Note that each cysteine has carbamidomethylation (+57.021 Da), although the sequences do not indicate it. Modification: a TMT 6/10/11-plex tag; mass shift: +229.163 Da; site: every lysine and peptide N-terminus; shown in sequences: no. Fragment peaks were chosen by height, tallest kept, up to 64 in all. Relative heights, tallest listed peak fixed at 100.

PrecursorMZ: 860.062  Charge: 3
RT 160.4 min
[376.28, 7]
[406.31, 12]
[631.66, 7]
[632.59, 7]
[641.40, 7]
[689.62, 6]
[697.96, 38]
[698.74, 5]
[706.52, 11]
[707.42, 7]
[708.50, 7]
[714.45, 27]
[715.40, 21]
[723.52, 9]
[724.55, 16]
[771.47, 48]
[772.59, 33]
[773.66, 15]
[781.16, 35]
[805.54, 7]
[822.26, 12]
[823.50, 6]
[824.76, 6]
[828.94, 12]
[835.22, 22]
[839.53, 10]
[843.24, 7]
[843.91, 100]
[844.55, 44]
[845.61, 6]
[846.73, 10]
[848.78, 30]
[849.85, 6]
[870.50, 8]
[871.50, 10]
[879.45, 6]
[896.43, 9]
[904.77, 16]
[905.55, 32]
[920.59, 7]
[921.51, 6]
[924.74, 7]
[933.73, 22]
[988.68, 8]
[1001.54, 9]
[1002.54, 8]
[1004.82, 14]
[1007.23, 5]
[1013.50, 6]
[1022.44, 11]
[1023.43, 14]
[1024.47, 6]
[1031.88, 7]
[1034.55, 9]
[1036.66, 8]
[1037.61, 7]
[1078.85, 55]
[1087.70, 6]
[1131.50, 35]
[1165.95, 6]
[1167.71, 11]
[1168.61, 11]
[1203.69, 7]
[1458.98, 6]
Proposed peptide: M[Oxidation]DSEDSISSTIMDVDSTISSGR
Assignment confidence: 90%
Mods: oxidation on M1 | Intensity explained: 10% | Source protein: Zinc finger protein AEBP2 (AEBP2, Q6ZN18) | Position in protein: 219-240 | Protein's organism: Homo sapiens | Order not fixed by the main ion series: M1-S6, S8-I11, D13-V14, D15-I18, S19-R22
Annotation:
[376.28, 7] (n/a)
[406.31, 12] (y4)
[631.66, 7] (n/a)
[632.59, 7] (n/a)
[641.40, 7] (n/a)
[689.62, 6] (n/a)
[697.96, 38] (n/a)
[698.74, 5] (n/a)
[706.52, 11] (b11^2+)
[707.42, 7] (n/a)
[708.50, 7] (n/a)
[714.45, 27] (n/a)
[715.40, 21] (n/a)
[723.52, 9] (n/a)
[724.55, 16] (n/a)
[771.47, 48] (n/a)
[772.59, 33] (n/a)
[773.66, 15] (n/a)
[781.16, 35] (n/a)
[805.54, 7] (n/a)
[822.26, 12] (y8)
[823.50, 6] (n/a)
[824.76, 6] (n/a)
[828.94, 12] (n/a)
[835.22, 22] (y16^2+)
[839.53, 10] (n/a)
[843.24, 7] (n/a)
[843.91, 100] (n/a)
[844.55, 44] (n/a)
[845.61, 6] (n/a)
[846.73, 10] (n/a)
[848.78, 30] (n/a)
[849.85, 6] (n/a)
[870.50, 8] (n/a)
[871.50, 10] (n/a)
[879.45, 6] (n/a)
[896.43, 9] (n/a)
[904.77, 16] (n/a)
[905.55, 32] (n/a)
[920.59, 7] (n/a)
[921.51, 6] (n/a)
[924.74, 7] (n/a)
[933.73, 22] (n/a)
[988.68, 8] (n/a)
[1001.54, 9] (n/a)
[1002.54, 8] (n/a)
[1004.82, 14] (n/a)
[1007.23, 5] (n/a)
[1013.50, 6] (n/a)
[1022.44, 11] (n/a)
[1023.43, 14] (b7)
[1024.47, 6] (b7 13C)
[1031.88, 7] (n/a)
[1034.55, 9] (n/a)
[1036.66, 8] (y10)
[1037.61, 7] (n/a)
[1078.85, 55] (n/a)
[1087.70, 6] (n/a)
[1131.50, 35] (n/a)
[1165.95, 6] (n/a)
[1167.71, 11] (y11)
[1168.61, 11] (n/a)
[1203.69, 7] (n/a)
[1458.98, 6] (n/a)

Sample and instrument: The sample was prepared from Homo sapiens. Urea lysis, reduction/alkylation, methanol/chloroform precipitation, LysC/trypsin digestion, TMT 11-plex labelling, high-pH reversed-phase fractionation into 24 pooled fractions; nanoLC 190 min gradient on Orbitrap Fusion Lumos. Experimental condition: run type: fraction series; strain: Jurkat; material: cells; health: T-cell acute lymphoblastic leukemia cell line; time: 4 hours; tmt channels: vehicle (DMSO) x3, ALV1 1 µM, ALV2 1 µM; fraction: 12. Proteins were proteolysed with trypsin. MS2 spectra: CID, acquired on Orbitrap Fusion Lumos. Fragment m/z values are accurate only to about 0.5.